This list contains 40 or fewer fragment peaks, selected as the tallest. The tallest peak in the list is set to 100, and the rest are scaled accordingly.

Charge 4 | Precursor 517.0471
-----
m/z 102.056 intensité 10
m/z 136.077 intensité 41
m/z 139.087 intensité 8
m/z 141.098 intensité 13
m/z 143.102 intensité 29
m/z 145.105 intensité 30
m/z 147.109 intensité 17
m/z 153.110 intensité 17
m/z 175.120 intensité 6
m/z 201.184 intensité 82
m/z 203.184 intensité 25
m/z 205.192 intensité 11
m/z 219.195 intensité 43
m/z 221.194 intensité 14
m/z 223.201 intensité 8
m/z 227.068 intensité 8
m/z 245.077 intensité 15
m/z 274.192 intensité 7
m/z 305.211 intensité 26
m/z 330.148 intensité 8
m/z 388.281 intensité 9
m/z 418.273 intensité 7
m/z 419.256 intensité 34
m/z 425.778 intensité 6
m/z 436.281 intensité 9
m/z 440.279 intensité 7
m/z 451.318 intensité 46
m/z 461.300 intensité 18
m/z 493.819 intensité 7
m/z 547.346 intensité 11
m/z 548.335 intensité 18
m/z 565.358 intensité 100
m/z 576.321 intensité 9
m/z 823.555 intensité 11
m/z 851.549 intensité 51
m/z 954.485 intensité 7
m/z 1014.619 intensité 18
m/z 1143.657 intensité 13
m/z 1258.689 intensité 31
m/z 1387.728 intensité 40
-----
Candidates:
  [iTRAQ8plex]-NK[iTRAQ8plex]YEDEINK[iTRAQ8plex]: 0.99
Modified residues: an iTRAQ 8-plex tag on the N-terminus, an iTRAQ 8-plex tag on K2 and an iTRAQ 8-plex tag on K9
Calculated monoisotopic mass: 2064.1619 Da
Precursor error: -1.3 ppm
Matched intensity: 54%
Backbone bonds with an ion: 8 of 8
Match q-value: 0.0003
Neutral mass: 2064.159 Da
Peak assignments:
102.056: Imm-E
136.077: Imm-Y
227.068: int ED-18
245.077: int ED
305.211: whole tag
419.256: b1
451.318: y1
547.346: y2-18
548.335: y2-17
565.358: y2
823.555: a2
851.549: b2
1014.619: b3
1143.657: b4
1258.689: b5
1387.728: b6

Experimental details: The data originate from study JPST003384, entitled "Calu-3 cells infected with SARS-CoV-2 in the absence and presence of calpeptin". The sample was prepared from Homo sapiens. Conditions of this sample: strain: Calu-3; material: cells. The peptides come from proteins digested with trypsin. The instrument used was TripleTOF 5600.